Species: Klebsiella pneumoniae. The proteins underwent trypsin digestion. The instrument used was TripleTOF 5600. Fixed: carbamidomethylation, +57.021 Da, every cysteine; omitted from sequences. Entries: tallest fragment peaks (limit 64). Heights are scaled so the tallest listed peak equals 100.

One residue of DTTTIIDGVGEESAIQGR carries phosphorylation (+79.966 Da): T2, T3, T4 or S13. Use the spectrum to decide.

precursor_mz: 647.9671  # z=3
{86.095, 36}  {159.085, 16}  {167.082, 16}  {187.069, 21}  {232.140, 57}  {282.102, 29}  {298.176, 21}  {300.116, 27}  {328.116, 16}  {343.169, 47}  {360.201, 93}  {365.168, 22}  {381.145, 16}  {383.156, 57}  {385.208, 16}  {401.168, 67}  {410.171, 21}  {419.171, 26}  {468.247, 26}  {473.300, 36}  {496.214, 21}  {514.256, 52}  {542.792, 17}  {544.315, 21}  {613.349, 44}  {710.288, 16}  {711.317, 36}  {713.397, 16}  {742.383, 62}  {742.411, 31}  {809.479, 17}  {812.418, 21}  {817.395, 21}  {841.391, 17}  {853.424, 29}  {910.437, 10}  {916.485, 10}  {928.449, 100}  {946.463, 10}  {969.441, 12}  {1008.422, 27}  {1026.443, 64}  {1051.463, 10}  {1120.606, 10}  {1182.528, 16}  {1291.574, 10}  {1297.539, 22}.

The peptide is DTTTIIDGVGEES[+79.9663]AIQGR, with the modification on S13. Fits S13, not T4: b4 at 419.171, y6 at 711.317 and y9 at 1026.443. The site that agrees with b4 at 419.171, y6 at 711.317 and y9 at 1026.443 is S13 and not T3. The site that agrees with b4 at 419.171, y6 at 711.317 and y9 at 1026.443 is S13 and not T2.

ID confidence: 0.99
What each peak is:
y2 232.140
y3 360.201
y5 544.315
y6 711.317
y9 1026.443
y11 1182.528
y12 1297.539
b4 419.171
b8 817.395
y3-NH3 343.169
y6-H3PO4 613.349
y7-H3PO4 742.383
y9-H3PO4 928.449
y9-H2O 1008.422
b3-H2O 300.116
b4-H2O 401.168
b5-H2O 514.256
IDGV internal 385.208
imm. L/I 86.095